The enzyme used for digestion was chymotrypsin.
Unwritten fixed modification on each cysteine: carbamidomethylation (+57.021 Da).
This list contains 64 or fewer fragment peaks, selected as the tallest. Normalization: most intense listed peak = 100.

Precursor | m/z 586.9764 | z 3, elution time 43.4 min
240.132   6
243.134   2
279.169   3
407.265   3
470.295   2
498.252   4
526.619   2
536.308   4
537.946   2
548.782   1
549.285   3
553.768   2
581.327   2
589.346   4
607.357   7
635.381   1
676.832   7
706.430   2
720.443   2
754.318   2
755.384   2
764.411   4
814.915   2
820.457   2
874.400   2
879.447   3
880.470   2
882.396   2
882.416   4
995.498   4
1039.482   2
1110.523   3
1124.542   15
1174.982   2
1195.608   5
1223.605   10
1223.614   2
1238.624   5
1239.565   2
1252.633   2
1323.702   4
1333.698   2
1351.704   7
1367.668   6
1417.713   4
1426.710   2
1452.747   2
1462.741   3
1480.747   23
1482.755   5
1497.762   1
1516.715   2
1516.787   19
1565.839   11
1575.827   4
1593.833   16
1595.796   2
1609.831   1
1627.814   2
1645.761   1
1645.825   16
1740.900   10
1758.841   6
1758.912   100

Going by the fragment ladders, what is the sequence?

The precursor is at m/z 586.9764, its charge is 3+, and its neutral mass is 1757.907 Da.

y ions in order from the C-terminus, measured from water plus a proton (19.018):
y2 279.169: +260.151 = a gap, perhaps F + L/I
y3 407.265: +128.096 = K
y4 536.308: +129.043 = E
y5 635.381: +99.073 = V
y7 879.447: +244.066 = a gap, perhaps D + E
y8 1039.482: +160.035 = C(+57.02)
y 1417.713: +378.231 = a gap, not read here
y 1516.787: +99.074 = V
y 1645.825: +129.038 = E
From the end of the y ladder to the whole peptide (MH+): 113.09 = L/I

b ladder, starting at 1.007 for a proton, read from the N-terminus:
b2 243.134: +242.127 = a gap, perhaps E + L/I, or K + N
b4 470.295: +227.161 = a gap, perhaps K + V
b5 607.357: +137.062 = H
b6 720.443: +113.086 = L/I
b7 880.470: +160.027 = C(+57.02)
b8 995.498: +115.028 = D
b9 1124.542: +129.044 = E
b10 1223.605: +99.063 = V
b12 1480.747: +257.142 = a gap, perhaps E + K, or R + T
b13 1593.833: +113.086 = L/I
Whole peptide (MH+, less water) minus the last b ion: 147.07 = F

The complement of y 1417.713 lies 128.09 from b 470.295: K

The matched peptide reads LEVKHLCDEVEKIF and has a calculated mass of 1757.902 Da. These steps cannot tell L from I.

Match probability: 0.99
Peak labels:
m/z 279.169: y(2)
m/z 407.265: y(3)
m/z 536.308: y(4)
m/z 635.381: y(5)
m/z 879.447: y(7)
m/z 1039.482: y(8)
m/z 1417.713: y(11)
m/z 1516.787: y(12)
m/z 1645.825: y(13)
m/z 243.134: b(2)
m/z 470.295: b(4)
m/z 607.357: b(5)
m/z 720.443: b(6)
m/z 880.470: b(7)
m/z 995.498: b(8)
m/z 498.252: b(8)++
m/z 1124.542: b(9)
m/z 1223.605: b(10)
m/z 676.832: b(11)++
m/z 1480.747: b(12)
m/z 1593.833: b(13)
m/z 1627.814: y(13)-H2O
m/z 589.346: b(5)-H2O
m/z 553.768: b(9)-H2O++
m/z 1462.741: b(12)-H2O
m/z 1575.827: b(13)-H2O
m/z 1195.608: a(10)
m/z 1452.747: a(12)
m/z 1565.839: a(13)
m/z 1758.912: p